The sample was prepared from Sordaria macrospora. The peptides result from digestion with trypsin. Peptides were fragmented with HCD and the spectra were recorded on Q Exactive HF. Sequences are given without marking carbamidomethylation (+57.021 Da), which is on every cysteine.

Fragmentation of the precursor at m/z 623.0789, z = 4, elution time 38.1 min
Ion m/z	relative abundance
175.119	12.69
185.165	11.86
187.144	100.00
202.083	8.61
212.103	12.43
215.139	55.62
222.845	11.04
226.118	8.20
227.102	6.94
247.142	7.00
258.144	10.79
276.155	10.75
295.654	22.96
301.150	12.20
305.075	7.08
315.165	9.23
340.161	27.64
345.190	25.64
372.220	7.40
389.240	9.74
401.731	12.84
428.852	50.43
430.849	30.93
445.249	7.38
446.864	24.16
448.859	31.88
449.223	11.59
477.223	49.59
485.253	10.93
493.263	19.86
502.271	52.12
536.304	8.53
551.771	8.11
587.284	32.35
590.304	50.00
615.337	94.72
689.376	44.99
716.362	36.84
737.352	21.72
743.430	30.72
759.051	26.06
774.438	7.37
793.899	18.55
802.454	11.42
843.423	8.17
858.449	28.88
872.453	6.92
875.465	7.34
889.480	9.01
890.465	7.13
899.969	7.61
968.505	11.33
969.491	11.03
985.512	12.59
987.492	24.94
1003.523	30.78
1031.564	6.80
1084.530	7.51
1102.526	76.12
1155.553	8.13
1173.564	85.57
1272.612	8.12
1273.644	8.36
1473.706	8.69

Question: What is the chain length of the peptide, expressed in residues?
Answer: Residue count: 22.

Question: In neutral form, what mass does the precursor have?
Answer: The calculation (m/z − 1.00728) × 4 returns 2488.286 Da.

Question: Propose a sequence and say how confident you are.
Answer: LTPNQHLVLSNVADEDKPELEK
Assignment confidence: 0.99

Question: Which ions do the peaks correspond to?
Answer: 187.144 a2; 202.083 internal-SN; 212.103 internal-PN; 215.139 b2; 227.102 internal-PE; 258.144 y2-18; 276.155 y2; 301.150 internal-SNV; 315.165 internal-LSN; 340.161 internal-PNQ; 372.220 y6^2+; 389.240 y3; 477.223 internal-PNQH; 485.253 y8-18^2+; 551.771 y9^2+; 587.284 y10^2+; 590.304 internal-PNQHL; 615.337 y5; 689.376 internal-PNQHLV; 737.352 y13^2+; 743.430 y6; 759.051 y20^3+; 793.899 y14^2+; 843.423 y15^2+; 858.449 y7; 899.969 y16^2+; 968.505 y17^2+; 969.491 y8-18; 987.492 y8; 1084.530 y9-18; 1102.526 y9; 1155.553 y10-18; 1173.564 y10; 1272.612 y11; 1473.706 y13

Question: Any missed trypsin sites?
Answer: It has none.

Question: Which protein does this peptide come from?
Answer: Sulfite reductase [NADPH] subunit beta (SMACR_07163, A0A8S8ZTY8), residues 1351 to 1372.

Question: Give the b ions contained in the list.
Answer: b2.